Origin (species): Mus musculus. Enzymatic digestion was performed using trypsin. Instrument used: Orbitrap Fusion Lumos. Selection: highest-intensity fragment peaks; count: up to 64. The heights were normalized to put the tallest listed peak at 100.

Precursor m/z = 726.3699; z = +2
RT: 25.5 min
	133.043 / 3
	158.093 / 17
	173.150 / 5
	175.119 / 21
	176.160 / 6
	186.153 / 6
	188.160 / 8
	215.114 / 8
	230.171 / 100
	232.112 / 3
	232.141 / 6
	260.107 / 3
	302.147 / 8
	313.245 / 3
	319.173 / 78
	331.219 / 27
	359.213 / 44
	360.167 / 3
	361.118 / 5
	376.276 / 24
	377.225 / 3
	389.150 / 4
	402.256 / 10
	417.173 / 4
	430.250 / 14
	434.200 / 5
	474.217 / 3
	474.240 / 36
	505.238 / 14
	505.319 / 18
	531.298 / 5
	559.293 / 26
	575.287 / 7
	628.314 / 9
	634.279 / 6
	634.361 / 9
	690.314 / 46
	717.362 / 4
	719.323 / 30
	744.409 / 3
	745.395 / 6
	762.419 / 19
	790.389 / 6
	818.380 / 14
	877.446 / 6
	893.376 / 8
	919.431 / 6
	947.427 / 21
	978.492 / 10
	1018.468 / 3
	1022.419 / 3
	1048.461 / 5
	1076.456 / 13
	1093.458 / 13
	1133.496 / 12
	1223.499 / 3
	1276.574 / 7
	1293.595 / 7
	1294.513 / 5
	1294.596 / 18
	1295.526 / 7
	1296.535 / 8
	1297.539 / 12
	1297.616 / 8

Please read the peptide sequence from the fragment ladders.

The 2+ precursor at m/z 726.3699 corresponds to a neutral mass of 1450.725 Da.

y ions, from the C-terminus, starting at water plus a proton (19.018):
y1 376.276: +357.258 = K(+229.16)
y2 505.319: +129.043 = E
y3 634.361: +129.042 = E
y4 762.419: +128.058 = Q
y5 877.446: +115.027 = D
y6 978.492: +101.046 = T
The gap from the last y ion to the whole peptide (MH+) is 473.24, which corresponds to a gap that fits D + E, or M(+15.99) + P, after taking off the terminal +229.16 (order open)

b series, read from the N-terminus, beginning at a proton (1.007):
b1 359.213: +358.206 = E with the terminal +229.16
b2 474.240: +115.027 = D
b3 575.287: +101.047 = T
b4 690.314: +115.027 = D
b5 818.380: +128.066 = Q
b7 1076.456: +258.076 = perhaps E + E
Gap between the last b ion and the whole peptide (MH+, less water): 357.27 = K(+229.16)

The match is [TMT6plex]-EDTDQEEK[TMT6plex] (calculated mass 1450.719 Da).

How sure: 99%
Annotated peaks:
230.171 cleaved tag
690.314 b(4)
359.213 b(1)
474.240 b(2)
331.219 a(1)
376.276 y(1)
762.419 y(4)
505.319 y(2)
818.380 b(5)
1076.456 b(7)
978.492 y(6)
634.361 y(3)
575.287 b(3)
745.395 y(4)-NH3
877.446 y(5)
1048.461 a(7)
717.362 precursor-H2O++
744.409 y(4)-H2O
Likely also present: [TMT6plex]-EAEC[Carbamidomethyl]VEADSGR, charge 2, m/z 726.34; its peaks: y(1) 175.119, y(2) 232.141, y(3) 319.173, b(2) 430.250, y(4) 434.200, y(5) 505.238, b(3) 559.293, y(6) 634.279, b(4) 719.323, y(8) 893.376, b(7) 1018.468, y(9) 1022.419, y(10) 1093.458, b(8) 1133.496